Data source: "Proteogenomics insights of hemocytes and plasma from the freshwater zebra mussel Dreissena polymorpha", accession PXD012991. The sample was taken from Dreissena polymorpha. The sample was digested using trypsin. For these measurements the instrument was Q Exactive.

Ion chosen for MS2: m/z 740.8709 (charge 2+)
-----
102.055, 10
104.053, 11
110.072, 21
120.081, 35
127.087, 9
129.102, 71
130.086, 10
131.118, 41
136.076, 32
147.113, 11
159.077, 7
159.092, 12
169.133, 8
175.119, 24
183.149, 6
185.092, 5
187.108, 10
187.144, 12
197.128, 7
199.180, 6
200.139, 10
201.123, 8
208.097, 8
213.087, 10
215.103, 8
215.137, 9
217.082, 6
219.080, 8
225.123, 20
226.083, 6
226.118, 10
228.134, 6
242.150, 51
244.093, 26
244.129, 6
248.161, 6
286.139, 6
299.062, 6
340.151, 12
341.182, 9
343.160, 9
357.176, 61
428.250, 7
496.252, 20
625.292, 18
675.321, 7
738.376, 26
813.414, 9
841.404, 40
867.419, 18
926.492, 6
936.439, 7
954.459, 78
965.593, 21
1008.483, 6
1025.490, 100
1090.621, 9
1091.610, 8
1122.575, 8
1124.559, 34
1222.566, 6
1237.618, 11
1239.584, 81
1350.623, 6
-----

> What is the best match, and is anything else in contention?
LQDVASEIESSFR
Reliability: 99%

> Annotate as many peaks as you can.
175.12: y_1
496.25: y_4
625.29: y_5
738.38: y_6
867.42: y_7
954.46: y_8
1025.49: y_9
1124.56: y_10
1239.58: y_11
242.15: b_2
357.18: b_3
936.44: y_8-18
1222.57: y_11-17
1350.62: y_12-17
675.32: y_12-18^2
225.12: b_2-17
340.15: b_3-17
159.08: int(AS)
187.11: int(DV-28)
215.10: int(DV)
217.08: int(SE)
244.09: int(QD)
286.14: int(DVA)
343.16: int(QDV)
102.06: E immonium
120.08: F immonium